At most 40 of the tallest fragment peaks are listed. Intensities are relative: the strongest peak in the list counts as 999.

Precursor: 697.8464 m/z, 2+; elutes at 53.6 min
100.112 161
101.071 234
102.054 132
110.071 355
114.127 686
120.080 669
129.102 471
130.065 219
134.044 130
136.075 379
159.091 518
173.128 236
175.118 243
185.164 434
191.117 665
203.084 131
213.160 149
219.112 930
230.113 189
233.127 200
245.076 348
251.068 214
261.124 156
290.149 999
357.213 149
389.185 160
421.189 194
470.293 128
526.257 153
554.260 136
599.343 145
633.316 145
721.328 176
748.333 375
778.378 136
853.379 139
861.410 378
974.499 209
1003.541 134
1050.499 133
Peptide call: AFAMIIDKLEED
Confidence: 99%
PTMs: none
Molecular formula: C62H99N13O21S
Calculated mass: 1393.6799 Da
Mass error: -1.2 ppm
Bond coverage: 6 of 11
Termini: one end was not made by the enzyme
What each peak is:
y1 +D: 134.04
y6: 748.33
y7 +I: 861.41
y8 +I: 974.50
b2 +AF: 219.11
b3 +A: 290.15
b4 +M: 421.19
y2-H2O: 245.08
a2: 191.12
AM internal: 203.08
IDK internal: 357.21
IIDK internal: 470.29
Imm-E: 102.05
Imm-F: 120.08

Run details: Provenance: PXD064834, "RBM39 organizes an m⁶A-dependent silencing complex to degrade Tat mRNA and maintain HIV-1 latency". The sample was taken from Homo sapiens. The sample: strain: J-Lat 10.6 (latently HIV-1-infected Jurkat); material: cell lysate; extract: RNA pull-down eluate. Digestion protease: trypsin. Spectra from Orbitrap Fusion Lumos, fragmentation method HCD.